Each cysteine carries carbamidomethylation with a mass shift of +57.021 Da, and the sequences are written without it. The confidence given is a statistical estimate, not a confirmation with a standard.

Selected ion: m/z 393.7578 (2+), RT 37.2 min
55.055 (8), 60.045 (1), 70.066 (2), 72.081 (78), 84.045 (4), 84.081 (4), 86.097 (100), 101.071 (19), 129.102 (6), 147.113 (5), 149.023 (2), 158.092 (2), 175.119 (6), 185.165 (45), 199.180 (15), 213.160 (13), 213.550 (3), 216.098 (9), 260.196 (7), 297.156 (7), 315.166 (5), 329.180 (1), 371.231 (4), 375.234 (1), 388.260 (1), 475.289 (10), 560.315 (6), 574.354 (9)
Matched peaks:
147.11: y1
260.20: y2
388.26: y3
475.29: y4
574.35: y5
213.16: b2
129.10: y1-H2O
371.23: y3-NH3
185.17: a2
216.10: int. SQ
297.16: int. VSQ-H2O
315.17: int. VSQ
329.18: int. SQL
60.05: Imm-S
72.08: Imm-V
84.05: Imm-Q-NH3
84.08: Imm-K-NH3
86.10: Imm-L/I
101.07: Imm-Q
Candidate: VLVSQLK 99%
Modifications: none; Elemental formula: C36H67N9O10; Mass error: -0.1 ppm; Matched intensity: 88%; Backbone bonds with an ion: 5 of 6

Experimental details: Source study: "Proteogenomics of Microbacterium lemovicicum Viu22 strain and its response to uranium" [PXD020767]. Derived from Microbacterium sp. LEw-1055. Sample conditions: strain: Viu22. The protease used was trypsin. Run on Q Exactive HF.